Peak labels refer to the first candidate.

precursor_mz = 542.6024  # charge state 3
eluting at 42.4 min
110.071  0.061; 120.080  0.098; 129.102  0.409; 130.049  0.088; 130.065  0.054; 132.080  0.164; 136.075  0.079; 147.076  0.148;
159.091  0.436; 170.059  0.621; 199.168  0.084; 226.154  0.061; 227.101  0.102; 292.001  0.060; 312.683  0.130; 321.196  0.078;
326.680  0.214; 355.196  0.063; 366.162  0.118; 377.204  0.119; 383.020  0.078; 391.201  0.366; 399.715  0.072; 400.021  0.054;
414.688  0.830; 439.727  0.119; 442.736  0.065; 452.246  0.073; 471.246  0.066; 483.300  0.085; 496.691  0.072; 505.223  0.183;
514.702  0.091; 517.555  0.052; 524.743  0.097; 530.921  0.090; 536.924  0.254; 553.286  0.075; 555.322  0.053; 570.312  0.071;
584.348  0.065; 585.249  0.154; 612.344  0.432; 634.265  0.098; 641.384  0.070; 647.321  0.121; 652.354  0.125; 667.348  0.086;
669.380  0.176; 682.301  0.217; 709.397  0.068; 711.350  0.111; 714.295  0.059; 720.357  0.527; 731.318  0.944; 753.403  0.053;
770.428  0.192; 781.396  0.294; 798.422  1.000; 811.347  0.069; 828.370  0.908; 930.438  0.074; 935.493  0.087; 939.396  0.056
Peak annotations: 147.076 y1; 505.223 y4; 634.265 y5; 731.318 y6; 366.162 y6 2+; 828.370 y7; 414.688 y7 2+; 720.357 y13 2+; 471.246 b4; 570.312 b5; 669.380 b6; 798.422 b7; 399.715 b7 2+; 130.049 y1-NH3; 714.295 y6-NH3; 811.347 y7-NH3; 939.396 y8-H2O; 647.321 y11-H2O 2+; 711.350 y13-H2O 2+; 553.286 b5-NH3; 652.354 b6-NH3; 326.680 b6-NH3 2+; 781.396 b7-NH3; 391.201 b7-NH3 2+; 439.727 b8-NH3 2+; 641.384 a6; 770.428 a7; 536.924 prec-NH3 3+; 227.101 internal EP; 355.196 internal PEK; 452.246 internal PPEK; 585.249 internal PEKDD; 682.301 internal PPEKDD; 159.091 imm W
Possible peptides:
* WGARVVEPPEKDDQ [99%]
PTMs: none
Monoisotopic mass: 1624.7845 Da
Share of listed intensity explained: 70%
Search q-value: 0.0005
Protein: Proline-rich acidic protein 1 (PRAP1, Q96NZ9)
Protein positions: 45-58
Taxon: Homo sapiens
Precursor neutral mass: 1624.785 Da
Residues whose order the peaks leave open: G2-R4, K11-D13

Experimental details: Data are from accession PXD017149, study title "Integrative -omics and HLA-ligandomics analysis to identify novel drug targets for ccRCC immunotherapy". The analysed material came from Homo sapiens. Experimental condition: material: tumor tissue; clinical group: clear cell renal cell carcinoma; extract: HLA class II peptides (Tü39 and L243 immunoprecipitation). Protease digestion: not performed. MS instrument: LTQ Orbitrap | fragmentation: HCD.